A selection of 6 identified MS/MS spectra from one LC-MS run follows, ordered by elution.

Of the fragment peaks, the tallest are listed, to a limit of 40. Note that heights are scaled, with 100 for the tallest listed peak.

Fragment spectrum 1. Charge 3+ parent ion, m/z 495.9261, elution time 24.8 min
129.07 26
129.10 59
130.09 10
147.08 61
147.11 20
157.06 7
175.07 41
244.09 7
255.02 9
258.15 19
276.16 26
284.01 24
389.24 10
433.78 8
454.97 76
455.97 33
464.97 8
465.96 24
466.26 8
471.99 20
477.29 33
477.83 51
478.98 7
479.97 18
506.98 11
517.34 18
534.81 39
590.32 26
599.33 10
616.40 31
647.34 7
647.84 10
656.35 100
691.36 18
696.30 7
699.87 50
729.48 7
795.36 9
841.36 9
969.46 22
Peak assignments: 147.11 is y1, 276.16 is y2, 389.24 is y3, 517.34 is y4, 616.40 is y5, 729.48 is y6, 433.78 is y7^2, 477.29 is y8^2, 534.81 is y9^2, 599.33 is y10^2, 656.35 is y11^2, 699.87 is y12^2, 175.07 is b2, 129.10 is y1-H2O, 130.09 is y1-NH3, 258.15 is y2-H2O, 590.32 is y10-H2O^2, 647.34 is y11-H2O^2, 647.84 is y11-NH3^2, 691.36 is y12-NH3^2, 157.06 is b2-H2O, 147.08 is a2, 244.09 is int. NE
Candidate sequences:
  SSNEDSHIVKIEK, probability 0.99
Calculated monoisotopic mass: 1484.7471 Da | Bond coverage: 12 of 12 | Organism: Homo sapiens | Stretches of unproven order: none

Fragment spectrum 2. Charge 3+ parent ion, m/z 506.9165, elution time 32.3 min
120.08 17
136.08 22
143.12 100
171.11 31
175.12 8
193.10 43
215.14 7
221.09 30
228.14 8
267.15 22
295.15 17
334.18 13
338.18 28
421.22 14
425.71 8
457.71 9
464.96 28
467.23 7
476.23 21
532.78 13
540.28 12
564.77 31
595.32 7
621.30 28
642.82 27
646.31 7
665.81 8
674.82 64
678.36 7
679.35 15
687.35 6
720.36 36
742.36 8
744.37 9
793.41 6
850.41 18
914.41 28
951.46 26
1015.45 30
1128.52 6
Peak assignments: 175.12 is y1, 338.18 is y2, 467.23 is y3, 595.32 is y4, 742.36 is y5, 914.41 is y7, 457.71 is y7^2, 1015.45 is y8, 564.77 is y9^2, 646.31 is y10^2, 674.82 is y11^2, 171.11 is b2, 228.14 is b3, 678.36 is y5-CH4SO, 850.41 is y7-CH4SO, 425.71 is y7-CH4SO^2, 951.46 is y8-CH4SO, 532.78 is y9-CH4SO^2, 642.82 is y11-CH4SO^2, 665.81 is y11-H2O^2, 143.12 is a2, 193.10 is int. GY-CO, 215.14 is int. LT, 221.09 is int. GY, 334.18 is int. GYL, 136.08 is imm. Y
Candidate sequences:
  AVGYLTGDM(ox)KEYR, probability 0.99
Calculated monoisotopic mass: 1517.7184 Da | Bond coverage: 10 of 12 | Organism: Homo sapiens | Stretches of unproven order: A1-V2, G7-D8

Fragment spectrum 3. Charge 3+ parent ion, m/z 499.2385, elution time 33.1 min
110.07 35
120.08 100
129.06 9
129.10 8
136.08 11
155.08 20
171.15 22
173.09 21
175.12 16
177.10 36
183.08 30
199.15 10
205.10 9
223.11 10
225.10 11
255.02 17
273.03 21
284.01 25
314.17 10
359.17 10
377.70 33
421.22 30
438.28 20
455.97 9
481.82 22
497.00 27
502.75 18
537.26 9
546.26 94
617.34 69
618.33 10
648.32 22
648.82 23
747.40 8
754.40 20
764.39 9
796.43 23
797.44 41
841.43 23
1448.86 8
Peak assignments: 175.12 is y1, 617.34 is y6, 754.40 is y7, 377.70 is y7^2, 841.43 is y8, 421.22 is y8^2, 502.75 is y9^2, 546.26 is y10^2, 648.32 is y12^2, 359.17 is y3-NH3, 537.26 is y10-H2O^2, 183.08 is b2-H2O, 173.09 is a2, 225.10 is int. SH, 110.07 is imm. H, 120.08 is imm. F, 136.08 is imm. Y, 648.82 is y12^2 iso1
Candidate sequences:
  EAGFSYSHAGLSNR, probability 0.99
Calculated monoisotopic mass: 1494.6852 Da | Bond coverage: 7 of 13 | Organism: Homo sapiens | Stretches of unproven order: E1-A2, G3-F4, A9-N13

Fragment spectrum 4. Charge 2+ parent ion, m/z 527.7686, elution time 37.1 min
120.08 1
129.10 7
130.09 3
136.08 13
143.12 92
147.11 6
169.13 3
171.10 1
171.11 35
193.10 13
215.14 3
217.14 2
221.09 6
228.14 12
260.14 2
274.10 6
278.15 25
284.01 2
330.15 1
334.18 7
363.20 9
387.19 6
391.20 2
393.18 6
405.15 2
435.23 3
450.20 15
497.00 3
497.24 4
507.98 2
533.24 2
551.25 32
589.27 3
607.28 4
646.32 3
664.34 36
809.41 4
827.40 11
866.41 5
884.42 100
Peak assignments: 147.11 is y1, 278.15 is y2, 393.18 is y3, 450.20 is y4, 551.25 is y5, 664.34 is y6, 827.40 is y7, 884.42 is y8, 171.11 is b2, 228.14 is b3, 391.20 is b4, 129.10 is y1-H2O, 130.09 is y1-NH3, 260.14 is y2-H2O, 533.24 is y5-H2O, 646.32 is y6-H2O, 866.41 is y8-H2O, 143.12 is a2, 363.20 is a4, 193.10 is int. GY-CO, 215.14 is int. LT, 221.09 is int. GY, 274.10 is int. TGD, 334.18 is int. GYL, 387.19 is int. LTGD, 435.23 is int. GYLT, 136.08 is imm. Y
Candidate sequences:
  AVGYLTGDMK, probability 0.99
Calculated monoisotopic mass: 1053.5165 Da | Bond coverage: 8 of 9 | Organism: Homo sapiens | Stretches of unproven order: A1-V2

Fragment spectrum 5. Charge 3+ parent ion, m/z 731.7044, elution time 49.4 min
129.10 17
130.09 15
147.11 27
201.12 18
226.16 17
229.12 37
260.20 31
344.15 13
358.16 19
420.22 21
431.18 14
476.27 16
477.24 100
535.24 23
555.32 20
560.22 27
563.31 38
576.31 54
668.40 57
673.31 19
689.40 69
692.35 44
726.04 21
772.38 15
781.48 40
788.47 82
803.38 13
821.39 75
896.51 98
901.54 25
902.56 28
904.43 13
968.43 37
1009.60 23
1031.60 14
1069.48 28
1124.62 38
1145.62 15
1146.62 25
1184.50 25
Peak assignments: 147.11 is y1, 260.20 is y2, 476.27 is y4, 563.31 is y5, 692.35 is y6, 821.39 is y7, 968.43 is y8, 1069.48 is y9, 535.24 is y9^2, 1184.50 is y10, 226.16 is b2, 555.32 is b5, 668.40 is b6, 781.48 is b7, 896.51 is b8, 1009.60 is b9, 1124.62 is b10, 129.10 is y1-H2O, 130.09 is y1-NH3, 803.38 is y7-H2O, 904.43 is y8-CH4SO, 201.12 is int. TV, 229.12 is int. VE, 344.15 is int. DLD
Candidate sequences:
  KPTVELLDLDTM(ox)EESSEIK, probability 0.99
Calculated monoisotopic mass: 2192.0770 Da | Bond coverage: 14 of 18 | Organism: Homo sapiens | Stretches of unproven order: K1-P2, T3-E5, S16-E17

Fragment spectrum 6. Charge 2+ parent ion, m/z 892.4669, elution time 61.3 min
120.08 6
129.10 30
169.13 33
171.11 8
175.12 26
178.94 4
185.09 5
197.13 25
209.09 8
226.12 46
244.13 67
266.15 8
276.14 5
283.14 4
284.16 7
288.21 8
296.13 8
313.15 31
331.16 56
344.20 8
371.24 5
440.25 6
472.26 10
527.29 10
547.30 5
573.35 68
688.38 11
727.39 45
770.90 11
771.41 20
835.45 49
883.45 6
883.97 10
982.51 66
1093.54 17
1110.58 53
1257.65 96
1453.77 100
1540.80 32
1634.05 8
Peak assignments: 175.12 is y1, 288.21 is y2, 573.35 is y4, 688.38 is y5, 835.45 is y6, 982.51 is y7, 1110.58 is y8, 1257.65 is y9, 1453.77 is y11, 727.39 is y11^2, 1540.80 is y12, 244.13 is b2, 331.16 is b3, 527.29 is b5, 226.12 is b2-H2O, 313.15 is b3-H2O, 169.13 is int. PV-CO, 185.09 is int. SP, 197.13 is int. PV, 266.15 is int. SPV-H2O, 276.14 is int. FQ, 284.16 is int. SPV, 344.20 is int. PVF, 472.26 is int. PVFQ, 120.08 is imm. F
Candidate sequences:
  DKSPVFQFFDWVLR, probability 0.99
Calculated monoisotopic mass: 1782.9093 Da | Bond coverage: 10 of 13 | Organism: Homo sapiens | Stretches of unproven order: D1-K2, P4-V5, W11-V12

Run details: Taxonomy: Homo sapiens. Protease: trypsin. The spectra were recorded with HCD fragmentation.